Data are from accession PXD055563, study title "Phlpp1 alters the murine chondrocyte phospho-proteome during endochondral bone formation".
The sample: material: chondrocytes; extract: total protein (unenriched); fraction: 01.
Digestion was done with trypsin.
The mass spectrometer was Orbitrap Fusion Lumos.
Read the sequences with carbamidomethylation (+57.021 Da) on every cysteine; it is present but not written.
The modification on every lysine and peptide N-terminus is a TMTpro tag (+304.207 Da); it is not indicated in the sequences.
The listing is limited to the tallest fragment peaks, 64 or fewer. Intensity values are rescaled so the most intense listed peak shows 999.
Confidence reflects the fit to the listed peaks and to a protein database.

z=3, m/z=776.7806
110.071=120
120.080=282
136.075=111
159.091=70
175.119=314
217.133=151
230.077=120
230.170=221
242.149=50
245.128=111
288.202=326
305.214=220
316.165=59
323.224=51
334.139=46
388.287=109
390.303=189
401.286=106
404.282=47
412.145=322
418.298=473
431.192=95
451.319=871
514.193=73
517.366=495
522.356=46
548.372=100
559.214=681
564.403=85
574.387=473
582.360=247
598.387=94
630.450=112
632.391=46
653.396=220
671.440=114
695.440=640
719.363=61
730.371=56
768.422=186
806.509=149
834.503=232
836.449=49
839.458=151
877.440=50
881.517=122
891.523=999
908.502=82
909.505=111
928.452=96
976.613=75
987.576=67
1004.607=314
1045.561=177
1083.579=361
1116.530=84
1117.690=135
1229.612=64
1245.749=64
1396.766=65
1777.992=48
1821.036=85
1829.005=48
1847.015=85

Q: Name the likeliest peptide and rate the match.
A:
1) IVGPYGILQPFADAMK	near certain, 99%

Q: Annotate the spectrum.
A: 891.52 is b(6), 451.32 is y(1), 517.37 is b(2), 418.30 is b(1), 574.39 is b(3), 1083.58 is y(7), 1004.61 is b(7), 120.08 is immonium F, 582.36 is y(2), 834.50 is b(5), 653.40 is y(3), 305.21 is whole tag, 390.30 is a(1), 768.42 is y(4), 839.46 is y(5), 217.13 is PF-CO internal, 806.51 is a(5), 1117.69 is b(8), 671.44 is b(4), 245.13 is PF internal, 136.08 is immonium Y, 431.19 is PFAD internal, 976.61 is a(7), 1245.75 is b(9), 316.17 is PFA internal, 242.15 is LQ internal, 334.14 is FAD internal